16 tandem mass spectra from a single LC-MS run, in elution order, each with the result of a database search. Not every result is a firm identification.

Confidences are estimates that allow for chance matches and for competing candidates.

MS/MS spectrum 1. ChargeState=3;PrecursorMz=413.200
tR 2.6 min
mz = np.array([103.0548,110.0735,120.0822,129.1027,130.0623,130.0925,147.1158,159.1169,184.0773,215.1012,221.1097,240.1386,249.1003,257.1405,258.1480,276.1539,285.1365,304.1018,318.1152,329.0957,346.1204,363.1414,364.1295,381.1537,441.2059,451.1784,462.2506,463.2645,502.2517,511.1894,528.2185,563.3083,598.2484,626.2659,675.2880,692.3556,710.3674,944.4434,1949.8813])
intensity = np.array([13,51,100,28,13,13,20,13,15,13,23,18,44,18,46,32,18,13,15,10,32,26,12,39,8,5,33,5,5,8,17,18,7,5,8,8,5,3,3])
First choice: DQHFFTSVEK, 99%
Peak labels: 110.0735: imm H, 120.0822: imm F, 129.1027: y1-18, 258.1480: y2-18, 276.1539: y2, 363.1414: b3-18, 364.1295: b3-17, 381.1537: b3, 462.2506: y4, 511.1894: b4-17, 528.2185: b4, 563.3083: y5, 675.2880: b5, 692.3556: y6-18, 710.3674: y6, 944.4434: b8-18

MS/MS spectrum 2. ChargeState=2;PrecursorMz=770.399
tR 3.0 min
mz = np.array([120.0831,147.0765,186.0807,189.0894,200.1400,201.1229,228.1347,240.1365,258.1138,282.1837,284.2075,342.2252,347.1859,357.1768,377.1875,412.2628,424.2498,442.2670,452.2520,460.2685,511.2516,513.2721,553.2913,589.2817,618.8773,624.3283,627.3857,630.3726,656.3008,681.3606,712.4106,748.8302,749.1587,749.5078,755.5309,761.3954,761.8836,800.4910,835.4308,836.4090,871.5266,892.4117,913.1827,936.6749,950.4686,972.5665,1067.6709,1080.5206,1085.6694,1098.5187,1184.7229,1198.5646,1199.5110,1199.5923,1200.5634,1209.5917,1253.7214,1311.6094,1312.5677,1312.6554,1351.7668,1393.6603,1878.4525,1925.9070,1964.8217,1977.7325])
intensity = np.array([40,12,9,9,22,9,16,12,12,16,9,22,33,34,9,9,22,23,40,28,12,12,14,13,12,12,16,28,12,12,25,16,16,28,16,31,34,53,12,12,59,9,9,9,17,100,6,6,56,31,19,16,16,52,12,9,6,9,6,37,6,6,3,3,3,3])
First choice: TSS(+79.97)VLTAGLGILAEK, 75%; else T(+79.97)SSVLTAGLGILAEK, 10%; else TS(+79.97)SVLTAGLGILAEK, 5%
Peak labels, taking the likeliest candidate: 189.0894: b2, 228.1347: int. GLG, 347.1859: y3, 357.1768: b4-98, 442.2670: y4-18, 460.2685: y4, 627.3857: y13-98^2, 630.3726: y6, 761.3954: precursor-18^2, 761.8836: precursor-17^2, 800.4910: y8, 871.5266: y9, 892.4117: b9-18, 972.5665: y10, 1080.5206: b11, 1085.6694: y11, 1184.7229: y12, 1253.7214: y13-98

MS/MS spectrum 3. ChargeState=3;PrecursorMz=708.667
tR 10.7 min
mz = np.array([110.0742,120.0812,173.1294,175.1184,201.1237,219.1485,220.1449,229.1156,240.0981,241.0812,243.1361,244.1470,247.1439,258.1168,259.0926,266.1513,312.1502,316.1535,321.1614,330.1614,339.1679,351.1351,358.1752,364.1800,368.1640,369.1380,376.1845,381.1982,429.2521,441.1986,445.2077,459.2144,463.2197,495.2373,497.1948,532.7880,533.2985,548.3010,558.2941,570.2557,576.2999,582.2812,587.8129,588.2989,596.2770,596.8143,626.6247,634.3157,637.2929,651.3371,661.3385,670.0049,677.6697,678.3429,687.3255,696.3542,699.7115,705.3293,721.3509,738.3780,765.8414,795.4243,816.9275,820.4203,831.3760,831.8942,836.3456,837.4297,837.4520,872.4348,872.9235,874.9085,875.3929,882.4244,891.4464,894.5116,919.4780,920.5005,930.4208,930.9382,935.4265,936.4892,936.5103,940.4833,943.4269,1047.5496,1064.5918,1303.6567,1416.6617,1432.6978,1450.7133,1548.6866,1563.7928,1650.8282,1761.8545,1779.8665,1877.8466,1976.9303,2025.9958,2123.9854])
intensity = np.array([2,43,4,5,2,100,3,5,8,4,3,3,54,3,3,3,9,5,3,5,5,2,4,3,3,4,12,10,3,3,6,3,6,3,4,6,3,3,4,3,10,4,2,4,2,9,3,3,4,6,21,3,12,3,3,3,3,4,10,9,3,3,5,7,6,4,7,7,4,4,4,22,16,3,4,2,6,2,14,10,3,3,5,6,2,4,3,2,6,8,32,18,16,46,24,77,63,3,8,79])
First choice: FVESLEEQQVVSGGRHS(+79.97)R, 95%
Peak labels: 110.0742: imm H, 120.0812: imm F, 173.1294: int. SL-28, 175.1184: y1, 201.1237: int. SL, 219.1485: a2, 229.1156: int. VE, 241.0812: int. EE-18, 247.1439: b2, 259.0926: int. EE, 358.1752: b3-18, 376.1845: b3, 381.1982: y3-98, 445.2077: b4-18, 459.2144: y8-18^2, 463.2197: b4, 532.7880: y10-98^2, 558.2941: b5-18, 576.2999: b5, 596.8143: y11-98^2, 626.6247: y16^3, 637.2929: y11-17^2, 651.3371: y6-98, 661.3385: y12-98^2, 687.3255: b6-18, 738.3780: y7-98, 765.8414: y13-18^2, 831.3760: y14^2, 836.3456: y7, 837.4520: y8-98, 874.9085: y15^2, 930.4208: y16-18^2, 935.4265: y8, 936.5103: y9-98, 1064.5918: y10-98, 1432.6978: b13, 1450.7133: y13-98, 1548.6866: y13, 1563.7928: y14-98, 1650.8282: y15-98, 1779.8665: y16-98, 1877.8466: y16, 1976.9303: y17, 2123.9854: precursor

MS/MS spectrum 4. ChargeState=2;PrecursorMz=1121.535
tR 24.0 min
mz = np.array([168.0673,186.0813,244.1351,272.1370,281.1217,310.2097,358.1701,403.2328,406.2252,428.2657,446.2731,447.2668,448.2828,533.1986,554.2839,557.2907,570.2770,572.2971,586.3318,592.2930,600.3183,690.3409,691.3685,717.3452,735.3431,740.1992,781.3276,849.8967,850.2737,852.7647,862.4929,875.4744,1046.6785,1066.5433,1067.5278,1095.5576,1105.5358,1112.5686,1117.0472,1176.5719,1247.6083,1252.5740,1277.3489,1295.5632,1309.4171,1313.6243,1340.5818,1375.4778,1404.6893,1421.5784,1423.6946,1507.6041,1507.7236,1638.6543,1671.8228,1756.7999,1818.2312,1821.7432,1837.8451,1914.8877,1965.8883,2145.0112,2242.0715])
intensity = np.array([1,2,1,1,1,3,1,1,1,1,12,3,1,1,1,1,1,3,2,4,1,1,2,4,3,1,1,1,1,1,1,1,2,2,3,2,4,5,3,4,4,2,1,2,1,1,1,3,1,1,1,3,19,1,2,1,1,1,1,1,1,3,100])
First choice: LTIEDYPYAADGLEVWGAMK, 90%
Peak labels: 310.2097: b3-18, 554.2839: b5-18, 572.2971: b5, 592.2930: y5, 691.3685: y6, 717.3452: b6-18, 1105.5358: y10, 1176.5719: y11, 1247.6083: y12, 1252.5740: b11, 1507.7236: y14, 2242.0715: precursor

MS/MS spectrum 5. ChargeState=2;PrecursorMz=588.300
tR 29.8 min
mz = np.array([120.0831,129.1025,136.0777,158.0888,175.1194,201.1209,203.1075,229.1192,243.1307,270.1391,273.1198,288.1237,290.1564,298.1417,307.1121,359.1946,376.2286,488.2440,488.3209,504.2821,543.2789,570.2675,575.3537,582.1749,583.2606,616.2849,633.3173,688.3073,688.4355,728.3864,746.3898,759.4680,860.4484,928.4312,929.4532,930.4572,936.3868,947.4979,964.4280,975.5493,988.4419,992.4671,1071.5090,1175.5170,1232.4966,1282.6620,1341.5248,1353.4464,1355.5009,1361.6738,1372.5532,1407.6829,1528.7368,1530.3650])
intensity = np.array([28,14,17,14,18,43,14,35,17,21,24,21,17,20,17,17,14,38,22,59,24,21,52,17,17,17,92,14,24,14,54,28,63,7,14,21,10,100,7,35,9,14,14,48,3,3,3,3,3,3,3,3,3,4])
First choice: DLSNLETIDR, 99%
Peak labels: 175.1194: y1, 201.1209: a2, 229.1192: b2, 273.1198: y2-17, 298.1417: b3-18, 504.2821: y4, 543.2789: b5, 616.2849: y5-17, 633.3173: y5, 728.3864: y6-18, 746.3898: y6, 860.4484: y7, 929.4532: y8-18, 930.4572: y8-17, 947.4979: y8

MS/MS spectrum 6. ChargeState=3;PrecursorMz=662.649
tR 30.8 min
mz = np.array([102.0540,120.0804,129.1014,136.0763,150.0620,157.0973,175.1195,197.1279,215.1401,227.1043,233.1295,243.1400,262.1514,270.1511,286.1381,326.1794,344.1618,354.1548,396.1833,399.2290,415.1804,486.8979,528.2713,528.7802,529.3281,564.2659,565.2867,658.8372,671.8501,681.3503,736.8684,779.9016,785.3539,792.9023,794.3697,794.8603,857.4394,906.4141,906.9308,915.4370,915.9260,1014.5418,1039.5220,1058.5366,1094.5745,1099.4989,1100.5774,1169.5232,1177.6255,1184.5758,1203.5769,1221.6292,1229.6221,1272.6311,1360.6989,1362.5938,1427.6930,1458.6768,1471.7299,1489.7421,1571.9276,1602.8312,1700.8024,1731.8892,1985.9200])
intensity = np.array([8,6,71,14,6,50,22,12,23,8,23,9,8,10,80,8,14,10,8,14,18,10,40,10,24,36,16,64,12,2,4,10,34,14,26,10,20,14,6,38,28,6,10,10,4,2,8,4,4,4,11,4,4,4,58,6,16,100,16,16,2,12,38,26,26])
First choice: GVEIEPYSSLNTS(+79.97)PTRR, 55%; else GVEIEPYS(+79.97)SLNTSPTRR, 20%; else GVEIEPYSSLNT(+79.97)SPTRR, 5%
Peak labels, taking the likeliest candidate: 102.0540: imm E, 129.1014: a2, 136.0763: imm Y, 157.0973: b2, 175.1195: y1, 227.1043: int. EP, 286.1381: b3, 399.2290: b4, 528.2713: b5, 529.3281: y4, 785.3539: y13-18^2, 794.3697: y13^2, 857.4394: b16-98^2, 906.4141: b16^2, 915.4370: y15^2, 1100.5774: y10-98, 1272.6311: b12-18, 1360.6989: y12-98, 1458.6768: y12, 1489.7421: y13-98, 1602.8312: y14-98, 1700.8024: y14, 1731.8892: y15-98

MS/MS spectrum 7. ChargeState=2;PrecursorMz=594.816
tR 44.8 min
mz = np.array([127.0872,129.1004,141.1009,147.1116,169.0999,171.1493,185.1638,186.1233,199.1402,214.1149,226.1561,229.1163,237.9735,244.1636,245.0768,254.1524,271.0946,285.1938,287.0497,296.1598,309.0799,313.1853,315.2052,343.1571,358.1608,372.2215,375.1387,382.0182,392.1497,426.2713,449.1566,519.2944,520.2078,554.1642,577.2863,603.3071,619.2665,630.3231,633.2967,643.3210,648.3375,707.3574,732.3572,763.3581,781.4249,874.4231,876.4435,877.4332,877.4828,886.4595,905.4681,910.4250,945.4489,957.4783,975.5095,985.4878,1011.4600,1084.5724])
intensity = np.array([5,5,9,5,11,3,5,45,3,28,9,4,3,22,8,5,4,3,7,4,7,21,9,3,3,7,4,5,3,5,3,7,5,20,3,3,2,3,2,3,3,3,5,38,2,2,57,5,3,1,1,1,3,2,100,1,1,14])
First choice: NVVLDEFGAPK, 99%
Peak labels: 129.1004: y1-18, 147.1116: y1, 186.1233: a2, 214.1149: b2, 226.1561: y2-18, 229.1163: int. LD, 244.1636: y2, 245.0768: int. DE, 285.1938: a3, 296.1598: b3-17, 313.1853: b3, 315.2052: y3, 358.1608: int. LDE, 372.2215: y4, 426.2713: b4, 519.2944: y5, 630.3231: y6-18, 648.3375: y6, 763.3581: y7, 874.4231: b8, 876.4435: y8, 945.4489: b9, 975.5095: y9

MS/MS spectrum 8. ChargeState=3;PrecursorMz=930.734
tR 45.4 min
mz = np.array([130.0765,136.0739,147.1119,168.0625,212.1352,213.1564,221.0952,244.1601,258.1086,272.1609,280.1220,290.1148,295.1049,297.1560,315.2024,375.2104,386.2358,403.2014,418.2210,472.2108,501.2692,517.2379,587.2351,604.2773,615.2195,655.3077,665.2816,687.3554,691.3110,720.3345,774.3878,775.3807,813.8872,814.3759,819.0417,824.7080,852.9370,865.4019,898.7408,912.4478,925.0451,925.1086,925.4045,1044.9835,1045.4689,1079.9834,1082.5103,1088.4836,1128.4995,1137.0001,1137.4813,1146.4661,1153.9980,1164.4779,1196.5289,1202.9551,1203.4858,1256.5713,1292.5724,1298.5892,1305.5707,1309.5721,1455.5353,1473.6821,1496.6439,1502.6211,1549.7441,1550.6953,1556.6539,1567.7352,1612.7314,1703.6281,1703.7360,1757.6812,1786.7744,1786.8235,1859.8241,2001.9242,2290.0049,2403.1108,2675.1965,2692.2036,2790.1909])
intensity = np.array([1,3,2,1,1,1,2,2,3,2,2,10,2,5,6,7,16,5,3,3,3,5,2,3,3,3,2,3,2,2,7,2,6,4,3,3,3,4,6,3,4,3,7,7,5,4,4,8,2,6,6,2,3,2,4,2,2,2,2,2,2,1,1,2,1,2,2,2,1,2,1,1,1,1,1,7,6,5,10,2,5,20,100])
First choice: YGS(+79.97)LNSSNTGYQELNGNHSWDAPAK, 99%
Peak labels: 136.0739: imm Y, 147.1119: y1, 221.0952: b2, 290.1148: b3-98, 315.2024: y3, 386.2358: y4, 403.2014: b4-98, 501.2692: y5, 517.2379: b5-98, 604.2773: b6-98, 615.2195: b5, 655.3077: y12^2, 687.3554: y6, 691.3110: b7-98, 774.3878: y7, 865.4019: y15^2, 925.0451: precursor-17^3, 1044.9835: y19^2, 1079.9834: y20-17^2, 1082.5103: y10, 1088.4836: y20^2, 1137.0001: y21-17^2, 1153.9980: b21-98^2, 1196.5289: y11, 1202.9551: b21^2, 1305.5707: y24-17^2, 1496.6439: b14-98, 1786.8235: y16, 2001.9242: y18, 2290.0049: y21, 2403.1108: y22, 2790.1909: precursor

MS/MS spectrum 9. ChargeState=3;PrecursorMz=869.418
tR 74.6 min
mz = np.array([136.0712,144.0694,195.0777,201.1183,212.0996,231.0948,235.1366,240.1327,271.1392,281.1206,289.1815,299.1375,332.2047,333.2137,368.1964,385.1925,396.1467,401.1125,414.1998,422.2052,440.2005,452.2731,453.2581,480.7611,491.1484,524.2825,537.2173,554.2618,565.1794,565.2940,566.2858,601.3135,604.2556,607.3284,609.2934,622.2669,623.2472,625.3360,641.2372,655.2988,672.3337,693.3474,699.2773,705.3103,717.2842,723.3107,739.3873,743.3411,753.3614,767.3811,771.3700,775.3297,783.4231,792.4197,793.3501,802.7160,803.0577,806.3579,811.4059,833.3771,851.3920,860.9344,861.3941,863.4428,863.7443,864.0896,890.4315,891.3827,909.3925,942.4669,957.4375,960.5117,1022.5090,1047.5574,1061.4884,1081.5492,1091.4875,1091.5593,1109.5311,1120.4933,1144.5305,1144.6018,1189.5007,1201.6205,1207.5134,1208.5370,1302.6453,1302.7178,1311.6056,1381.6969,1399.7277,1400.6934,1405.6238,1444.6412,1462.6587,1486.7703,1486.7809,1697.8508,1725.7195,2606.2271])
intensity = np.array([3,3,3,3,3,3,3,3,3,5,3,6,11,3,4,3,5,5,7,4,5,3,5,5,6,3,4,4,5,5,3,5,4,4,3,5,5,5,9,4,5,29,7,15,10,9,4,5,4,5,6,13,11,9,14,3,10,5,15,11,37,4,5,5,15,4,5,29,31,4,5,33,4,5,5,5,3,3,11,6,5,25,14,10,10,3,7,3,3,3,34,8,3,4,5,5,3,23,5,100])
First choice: RLNS(+79.97)ATWPNSPTGPSPAVGAFEAAK, 99%
Peak labels: 289.1815: y3, 453.2581: b4-98, 480.7611: y10^2, 524.2825: y11^2, 565.2940: y5, 601.3135: y13^2, 604.2556: b10^2, 622.2669: b5, 625.3360: b6-98, 693.3474: y7, 705.3103: b6-18, 723.3107: b6, 792.4197: y8, 811.4059: b7-98, 863.7443: precursor-17^3, 891.3827: b7-18, 909.3925: b7, 942.4669: y19^2, 957.4375: b18^2, 960.5117: y10, 1022.5090: b9-98, 1047.5574: y11, 1109.5311: b10-98, 1120.4933: b9, 1144.6018: y12, 1189.5007: b10-18, 1201.6205: y13, 1207.5134: b10, 1302.6453: y14, 1381.6969: y15-18, 1399.7277: y15, 1405.6238: b12, 1444.6412: b13-18, 1462.6587: b13, 1486.7703: y16, 1697.8508: y18, 2606.2271: precursor

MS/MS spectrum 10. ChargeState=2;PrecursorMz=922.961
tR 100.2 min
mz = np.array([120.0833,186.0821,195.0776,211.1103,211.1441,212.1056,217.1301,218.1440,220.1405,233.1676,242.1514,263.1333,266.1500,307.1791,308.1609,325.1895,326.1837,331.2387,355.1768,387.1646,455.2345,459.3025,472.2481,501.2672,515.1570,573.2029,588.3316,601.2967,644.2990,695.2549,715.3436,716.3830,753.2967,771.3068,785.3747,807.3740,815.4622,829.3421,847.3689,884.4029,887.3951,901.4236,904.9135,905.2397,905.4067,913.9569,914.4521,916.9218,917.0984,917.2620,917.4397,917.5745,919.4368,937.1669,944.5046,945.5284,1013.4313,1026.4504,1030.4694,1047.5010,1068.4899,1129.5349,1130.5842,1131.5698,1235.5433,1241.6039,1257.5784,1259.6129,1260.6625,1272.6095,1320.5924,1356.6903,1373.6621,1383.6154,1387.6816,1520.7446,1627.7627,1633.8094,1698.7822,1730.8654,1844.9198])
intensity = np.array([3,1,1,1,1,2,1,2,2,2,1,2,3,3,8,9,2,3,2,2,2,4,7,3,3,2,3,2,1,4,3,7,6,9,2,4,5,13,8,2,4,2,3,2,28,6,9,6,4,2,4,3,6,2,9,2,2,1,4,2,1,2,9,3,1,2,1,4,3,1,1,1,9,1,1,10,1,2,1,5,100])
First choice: NPLFNEWEVQEQLAK, 99%
Peak labels: 120.0833: imm F, 195.0776: b2-17, 212.1056: b2, 307.1791: b3-18, 308.1609: b3-17, 325.1895: b3, 331.2387: y3, 455.2345: b4-17, 472.2481: b4, 588.3316: y5, 601.2967: int. PLFNE, 715.3436: b6, 716.3830: y6, 815.4622: y7, 884.4029: b7-17, 901.4236: b7, 913.9569: precursor-18^2, 914.4521: precursor-17^2, 944.5046: y8, 1013.4313: b8-17, 1030.4694: b8, 1129.5349: b9, 1130.5842: y9, 1241.6039: y10-18, 1257.5784: b10, 1259.6129: y10, 1373.6621: y11, 1520.7446: y12, 1627.7627: b13, 1633.8094: y13, 1698.7822: b14, 1730.8654: y14, 1844.9198: precursor

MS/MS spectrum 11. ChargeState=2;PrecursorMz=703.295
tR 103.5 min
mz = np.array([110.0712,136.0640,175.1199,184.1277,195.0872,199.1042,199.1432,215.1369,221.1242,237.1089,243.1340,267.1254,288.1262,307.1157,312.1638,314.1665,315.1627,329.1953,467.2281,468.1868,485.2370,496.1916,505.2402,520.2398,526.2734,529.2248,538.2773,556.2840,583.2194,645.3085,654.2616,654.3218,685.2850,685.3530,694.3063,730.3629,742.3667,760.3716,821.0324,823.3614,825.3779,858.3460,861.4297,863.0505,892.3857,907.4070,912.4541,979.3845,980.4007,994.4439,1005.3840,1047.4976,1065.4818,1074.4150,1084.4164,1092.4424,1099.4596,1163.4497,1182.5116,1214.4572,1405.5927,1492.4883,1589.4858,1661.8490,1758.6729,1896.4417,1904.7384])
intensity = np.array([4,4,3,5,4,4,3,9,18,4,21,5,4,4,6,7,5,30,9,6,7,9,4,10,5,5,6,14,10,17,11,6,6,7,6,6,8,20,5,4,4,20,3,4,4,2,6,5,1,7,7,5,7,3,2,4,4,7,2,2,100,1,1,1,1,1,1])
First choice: LEASM(+15.99)GFASS(+79.97)PGR, 98%
Peak labels: 175.1199: y1, 215.1369: a2, 243.1340: b2, 312.1638: y3-17, 314.1665: b3, 329.1953: y3, 485.2370: y5-98, 496.1916: y4, 556.2840: y6-98, 583.2194: y5, 654.2616: y6, 760.3716: y8-98, 823.3614: b8, 858.3460: y8, 892.3857: b9-18, 907.4070: y9-98, 994.4439: y10-98, 1005.3840: y9, 1065.4818: y11-98, 1074.4150: y10-18, 1099.4596: y11-64, 1163.4497: y11

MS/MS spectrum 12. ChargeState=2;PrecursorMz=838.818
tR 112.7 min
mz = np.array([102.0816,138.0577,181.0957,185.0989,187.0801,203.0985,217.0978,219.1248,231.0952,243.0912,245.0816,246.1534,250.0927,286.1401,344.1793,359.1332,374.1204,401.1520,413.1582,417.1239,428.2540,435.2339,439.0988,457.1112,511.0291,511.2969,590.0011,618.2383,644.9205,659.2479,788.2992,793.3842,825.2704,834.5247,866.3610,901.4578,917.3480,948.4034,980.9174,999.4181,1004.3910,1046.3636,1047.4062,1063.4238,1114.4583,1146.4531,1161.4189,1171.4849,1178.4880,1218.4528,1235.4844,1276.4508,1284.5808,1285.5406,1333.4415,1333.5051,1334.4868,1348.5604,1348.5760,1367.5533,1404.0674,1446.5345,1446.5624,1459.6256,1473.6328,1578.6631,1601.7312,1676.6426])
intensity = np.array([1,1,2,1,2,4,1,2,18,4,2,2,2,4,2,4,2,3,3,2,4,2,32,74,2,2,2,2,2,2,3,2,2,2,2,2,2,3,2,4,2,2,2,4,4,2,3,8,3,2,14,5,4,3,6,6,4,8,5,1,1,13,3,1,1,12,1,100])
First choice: TEIGDDEEDM(+15.99)LS(+79.97)AR, 99%
Peak labels: 231.0952: b2, 246.1534: y2, 286.1401: int. IGD, 344.1793: b3, 374.1204: int. DEE, 413.1582: y3, 417.1239: int. GDDE, 428.2540: y4-98, 618.2383: y11-98^2, 788.2992: y6, 917.3480: y7, 948.4034: y8-98, 1063.4238: y9-98, 1161.4189: y9, 1235.4844: y11-98, 1276.4508: y10, 1333.4415: y11, 1333.5051: b12-98, 1348.5760: y12-98, 1446.5345: y12

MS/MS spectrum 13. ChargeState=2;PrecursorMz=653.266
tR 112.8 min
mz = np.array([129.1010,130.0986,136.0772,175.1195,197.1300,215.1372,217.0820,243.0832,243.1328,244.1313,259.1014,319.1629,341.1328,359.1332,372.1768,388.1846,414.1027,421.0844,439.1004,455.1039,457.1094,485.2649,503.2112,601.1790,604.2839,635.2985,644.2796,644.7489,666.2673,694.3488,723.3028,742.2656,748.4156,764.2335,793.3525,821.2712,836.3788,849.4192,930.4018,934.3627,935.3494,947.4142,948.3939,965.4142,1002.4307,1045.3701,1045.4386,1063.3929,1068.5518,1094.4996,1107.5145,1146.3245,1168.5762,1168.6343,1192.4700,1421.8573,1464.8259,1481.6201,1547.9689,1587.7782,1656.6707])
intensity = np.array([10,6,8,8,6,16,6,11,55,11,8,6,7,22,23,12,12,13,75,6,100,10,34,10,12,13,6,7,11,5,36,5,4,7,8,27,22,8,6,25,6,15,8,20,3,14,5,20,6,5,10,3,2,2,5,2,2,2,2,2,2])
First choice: LEELGYDS(+79.97)DGK, 99%
Peak labels: 129.1010: y1-18, 136.0772: imm Y, 215.1372: a2, 243.1328: b2, 319.1629: y3, 372.1768: b3, 388.1846: y4-98, 485.2649: b4, 503.2112: y5-98, 601.1790: y5, 604.2839: precursor-98^2, 644.7489: precursor-17^2, 666.2673: y6-98, 723.3028: y7-98, 821.2712: y7, 836.3788: y8-98, 934.3627: y8, 965.4142: y9-98, 1045.3701: y9-18, 1063.3929: y9

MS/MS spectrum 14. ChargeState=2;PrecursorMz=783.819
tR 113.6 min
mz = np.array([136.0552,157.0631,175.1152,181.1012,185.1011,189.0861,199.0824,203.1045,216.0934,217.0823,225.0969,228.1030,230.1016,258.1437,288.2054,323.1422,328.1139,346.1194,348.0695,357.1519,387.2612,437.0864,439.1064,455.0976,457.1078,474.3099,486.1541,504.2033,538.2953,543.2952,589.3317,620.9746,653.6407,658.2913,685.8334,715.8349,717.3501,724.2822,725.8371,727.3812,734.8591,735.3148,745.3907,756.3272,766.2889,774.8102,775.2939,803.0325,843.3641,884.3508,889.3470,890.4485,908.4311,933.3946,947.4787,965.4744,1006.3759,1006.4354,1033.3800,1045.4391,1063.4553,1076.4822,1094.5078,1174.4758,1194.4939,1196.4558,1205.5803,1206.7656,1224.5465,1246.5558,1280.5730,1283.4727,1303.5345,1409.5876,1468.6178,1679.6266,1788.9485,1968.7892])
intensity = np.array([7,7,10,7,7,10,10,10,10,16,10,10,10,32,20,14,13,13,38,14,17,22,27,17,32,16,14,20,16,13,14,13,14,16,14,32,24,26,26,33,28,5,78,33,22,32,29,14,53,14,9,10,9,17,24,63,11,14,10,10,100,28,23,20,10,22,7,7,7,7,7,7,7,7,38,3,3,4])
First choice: ASSEEGYSS(+79.97)DSVLR, 95%
Peak labels: 228.1030: b3-18, 288.2054: y2, 474.3099: y4, 504.2033: b5, 589.3317: y5, 724.2822: b7, 745.3907: y7-98, 756.3272: y6, 774.8102: precursor-18^2, 775.2939: precursor-17^2, 843.3641: y7, 908.4311: y8-98, 965.4744: y9-98, 1006.4354: y8, 1045.4391: y9-18, 1063.4553: y9, 1094.5078: y10-98, 1174.4758: y10-18, 1303.5345: y11-18

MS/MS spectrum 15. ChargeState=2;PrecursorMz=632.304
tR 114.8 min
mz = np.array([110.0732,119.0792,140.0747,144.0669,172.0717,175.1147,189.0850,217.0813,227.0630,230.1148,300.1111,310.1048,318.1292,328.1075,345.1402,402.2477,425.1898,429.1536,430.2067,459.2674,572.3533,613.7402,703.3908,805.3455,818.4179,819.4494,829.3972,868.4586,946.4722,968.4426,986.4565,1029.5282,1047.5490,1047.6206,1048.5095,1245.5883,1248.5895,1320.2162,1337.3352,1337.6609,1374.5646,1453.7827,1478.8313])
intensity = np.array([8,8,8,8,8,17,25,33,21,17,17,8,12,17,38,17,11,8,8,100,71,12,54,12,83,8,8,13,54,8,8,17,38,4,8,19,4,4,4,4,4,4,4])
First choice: SETQDMIGQVR, 99%
Peak labels: 189.0850: a2, 217.0813: b2, 230.1148: int. TQ, 318.1292: b3, 345.1402: int. TQD, 402.2477: y3, 459.2674: y4, 572.3533: y5, 703.3908: y6, 805.3455: b7, 818.4179: y7, 946.4722: y8

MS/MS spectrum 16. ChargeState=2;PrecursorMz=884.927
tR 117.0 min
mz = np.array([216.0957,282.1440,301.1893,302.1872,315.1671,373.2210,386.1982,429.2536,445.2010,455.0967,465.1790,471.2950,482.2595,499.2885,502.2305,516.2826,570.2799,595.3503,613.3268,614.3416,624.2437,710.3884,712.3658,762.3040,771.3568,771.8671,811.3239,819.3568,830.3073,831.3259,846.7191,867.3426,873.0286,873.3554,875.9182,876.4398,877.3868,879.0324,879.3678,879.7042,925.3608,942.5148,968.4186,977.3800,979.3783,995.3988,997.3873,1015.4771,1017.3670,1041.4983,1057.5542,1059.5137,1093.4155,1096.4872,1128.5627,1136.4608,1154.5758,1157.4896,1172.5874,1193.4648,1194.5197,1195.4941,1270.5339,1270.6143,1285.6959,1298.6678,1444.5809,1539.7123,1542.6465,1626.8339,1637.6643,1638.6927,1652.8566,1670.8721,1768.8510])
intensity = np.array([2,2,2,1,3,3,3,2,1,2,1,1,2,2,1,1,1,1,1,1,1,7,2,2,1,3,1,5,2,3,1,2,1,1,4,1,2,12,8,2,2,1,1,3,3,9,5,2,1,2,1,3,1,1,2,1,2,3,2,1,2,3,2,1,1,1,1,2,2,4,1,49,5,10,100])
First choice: TNVALLSKDDATS(+79.97)PTR, 75%; else TNVALLSKDDAT(+79.97)SPTR, 10%
Peak labels, taking the likeliest candidate: 216.0957: b2, 315.1671: b3, 373.2210: y3, 386.1982: b4, 471.2950: a5, 482.2595: b5-17, 499.2885: b5, 595.3503: b6-17, 624.2437: y5-17, 875.9182: precursor-18^2, 942.5148: b9, 1057.5542: b10, 1059.5137: y10-98, 1157.4896: y10, 1172.5874: y11-98, 1285.6959: y12-98, 1298.6678: b13-98, 1768.8510: precursor

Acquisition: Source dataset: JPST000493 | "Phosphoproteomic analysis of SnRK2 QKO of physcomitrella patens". The sample: organism: Physcomitrella patens. The protein sample was treated with trypsin for digestion. The peptides were measured on TripleTOF 5600.